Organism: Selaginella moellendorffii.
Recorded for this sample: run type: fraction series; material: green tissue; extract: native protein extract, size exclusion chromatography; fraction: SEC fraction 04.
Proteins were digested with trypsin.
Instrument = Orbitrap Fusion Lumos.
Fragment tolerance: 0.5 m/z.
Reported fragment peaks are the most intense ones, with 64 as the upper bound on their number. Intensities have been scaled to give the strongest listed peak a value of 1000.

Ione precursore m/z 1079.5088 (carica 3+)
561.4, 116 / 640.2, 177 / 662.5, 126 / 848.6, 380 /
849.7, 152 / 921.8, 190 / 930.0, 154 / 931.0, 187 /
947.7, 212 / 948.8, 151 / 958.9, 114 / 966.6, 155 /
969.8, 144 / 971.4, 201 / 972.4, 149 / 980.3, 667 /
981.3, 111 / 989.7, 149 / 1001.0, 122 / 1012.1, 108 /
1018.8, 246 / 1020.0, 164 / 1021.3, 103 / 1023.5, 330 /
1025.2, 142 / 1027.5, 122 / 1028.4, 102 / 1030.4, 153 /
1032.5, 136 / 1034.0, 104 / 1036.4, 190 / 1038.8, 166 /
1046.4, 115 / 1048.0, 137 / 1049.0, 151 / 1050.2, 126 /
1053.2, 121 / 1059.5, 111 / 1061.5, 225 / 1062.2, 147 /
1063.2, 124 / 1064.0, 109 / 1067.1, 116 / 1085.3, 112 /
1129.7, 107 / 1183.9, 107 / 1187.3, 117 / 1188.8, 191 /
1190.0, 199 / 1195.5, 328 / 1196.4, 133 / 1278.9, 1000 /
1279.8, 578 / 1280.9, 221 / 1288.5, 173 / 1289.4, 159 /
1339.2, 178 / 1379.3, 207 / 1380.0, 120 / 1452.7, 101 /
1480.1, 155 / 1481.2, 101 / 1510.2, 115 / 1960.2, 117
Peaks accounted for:
561.4: y5+
662.5: y6+
848.6: y7+
947.7: y8+
1018.8: y9+
1278.9: y11+
640.2: y11++
930.0: y16++
1452.7: y25++
1510.2: y26++
980.3: b17++
1195.5: b21++
1288.5: b22++
849.7: y7+ isotope
948.8: y8+ isotope
1279.8: y11+ isotope
Top candidate: FADFGNEQALVWHETNVPYAVWTPDSSR (prob. 0.90)
Theoretical neutral mass: 3235.4999 Da; Backbone bonds with an ion: 9 of 27; Protein match: Uncharacterized protein (SELMODRAFT_181605, D8SPN4); Location: 84-111